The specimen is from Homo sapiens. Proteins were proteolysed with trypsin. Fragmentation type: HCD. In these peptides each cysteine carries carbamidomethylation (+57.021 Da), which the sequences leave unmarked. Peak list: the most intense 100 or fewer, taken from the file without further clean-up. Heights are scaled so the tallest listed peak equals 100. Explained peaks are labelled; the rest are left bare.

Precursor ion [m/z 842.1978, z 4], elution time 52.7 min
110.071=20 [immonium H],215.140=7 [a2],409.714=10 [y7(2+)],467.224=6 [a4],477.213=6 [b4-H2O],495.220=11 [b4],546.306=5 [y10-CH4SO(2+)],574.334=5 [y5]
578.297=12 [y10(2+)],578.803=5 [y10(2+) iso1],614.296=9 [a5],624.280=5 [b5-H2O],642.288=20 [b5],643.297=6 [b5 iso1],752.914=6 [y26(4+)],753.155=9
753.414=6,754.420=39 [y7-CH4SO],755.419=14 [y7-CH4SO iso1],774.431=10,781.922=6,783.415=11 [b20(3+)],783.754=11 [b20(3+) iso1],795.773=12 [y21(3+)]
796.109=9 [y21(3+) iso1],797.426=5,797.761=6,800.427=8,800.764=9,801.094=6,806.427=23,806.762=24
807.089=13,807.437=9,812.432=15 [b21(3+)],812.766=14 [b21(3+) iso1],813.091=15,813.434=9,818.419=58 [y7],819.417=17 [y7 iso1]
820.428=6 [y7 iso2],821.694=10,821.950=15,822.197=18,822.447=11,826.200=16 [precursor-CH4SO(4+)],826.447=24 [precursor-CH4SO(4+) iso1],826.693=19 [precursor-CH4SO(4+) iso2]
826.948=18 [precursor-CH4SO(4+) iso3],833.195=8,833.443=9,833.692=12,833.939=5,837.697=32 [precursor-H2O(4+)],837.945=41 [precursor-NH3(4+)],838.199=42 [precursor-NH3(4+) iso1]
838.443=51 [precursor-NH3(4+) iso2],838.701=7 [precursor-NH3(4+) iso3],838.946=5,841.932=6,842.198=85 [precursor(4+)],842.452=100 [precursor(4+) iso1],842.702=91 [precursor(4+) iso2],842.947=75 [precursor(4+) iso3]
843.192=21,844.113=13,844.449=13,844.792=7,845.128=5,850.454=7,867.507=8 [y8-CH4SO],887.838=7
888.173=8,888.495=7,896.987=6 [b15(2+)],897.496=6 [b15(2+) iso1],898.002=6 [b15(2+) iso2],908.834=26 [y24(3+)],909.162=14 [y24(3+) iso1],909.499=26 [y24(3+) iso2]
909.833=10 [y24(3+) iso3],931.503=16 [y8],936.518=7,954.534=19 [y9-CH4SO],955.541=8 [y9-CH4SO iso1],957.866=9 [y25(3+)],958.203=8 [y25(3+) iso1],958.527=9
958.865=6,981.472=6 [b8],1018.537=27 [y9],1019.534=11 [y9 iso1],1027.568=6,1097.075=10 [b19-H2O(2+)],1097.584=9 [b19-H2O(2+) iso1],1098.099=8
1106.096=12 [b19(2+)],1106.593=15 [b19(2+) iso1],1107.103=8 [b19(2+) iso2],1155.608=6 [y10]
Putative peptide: ELDHFPLEKRSEVVILFSAHSLPM(+15.99)SVVNR
P(correct): 90%
Other possibilities: nothing close
Molecular formula: C151H241N41O44S
Theoretical neutral mass: 3364.7602 Da
Precursor mass error: +0.6 ppm
Share of listed intensity explained: 76%
Backbone bonds with an ion: 10 of 28
Species: Homo sapiens